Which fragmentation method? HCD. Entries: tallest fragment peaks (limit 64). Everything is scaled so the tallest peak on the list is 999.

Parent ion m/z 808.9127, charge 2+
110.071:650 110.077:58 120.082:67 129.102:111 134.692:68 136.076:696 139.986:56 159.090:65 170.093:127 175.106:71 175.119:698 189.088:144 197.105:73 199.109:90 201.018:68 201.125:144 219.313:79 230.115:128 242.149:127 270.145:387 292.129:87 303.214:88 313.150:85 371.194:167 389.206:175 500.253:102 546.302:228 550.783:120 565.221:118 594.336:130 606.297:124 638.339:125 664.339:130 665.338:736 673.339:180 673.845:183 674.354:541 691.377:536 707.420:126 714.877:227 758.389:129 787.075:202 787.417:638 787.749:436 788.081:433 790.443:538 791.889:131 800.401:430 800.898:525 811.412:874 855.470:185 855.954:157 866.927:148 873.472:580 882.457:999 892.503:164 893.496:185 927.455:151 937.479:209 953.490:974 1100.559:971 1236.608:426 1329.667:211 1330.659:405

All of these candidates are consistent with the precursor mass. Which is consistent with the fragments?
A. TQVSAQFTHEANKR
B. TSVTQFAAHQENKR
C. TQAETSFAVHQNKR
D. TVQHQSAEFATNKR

Option: B; peptide: TSVTQFAAHQENKR.

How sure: near certain
Peak labels: {"y1": 175.12, "y2": 303.21, "y4": 546.30, "y5": 674.35, "y6": 811.41, "y7": 882.46, "y8": 953.49, "y9": 1100.56, "y9^2": 550.78, "y11": 1329.67, "y11^2": 665.34, "y12^2": 714.88, "y13^2": 758.39, "b2": 189.09, "b4": 389.21, "b6": 664.34, "y10-NH3^2": 606.30, "b3-H2O": 270.15, "b4-H2O": 371.19, "p-NH3^2": 800.40, "VT internal": 201.13, "TQ internal": 230.12, "imm H": 110.07, "imm F": 120.08, "p-NH3^2 iso1": 800.90}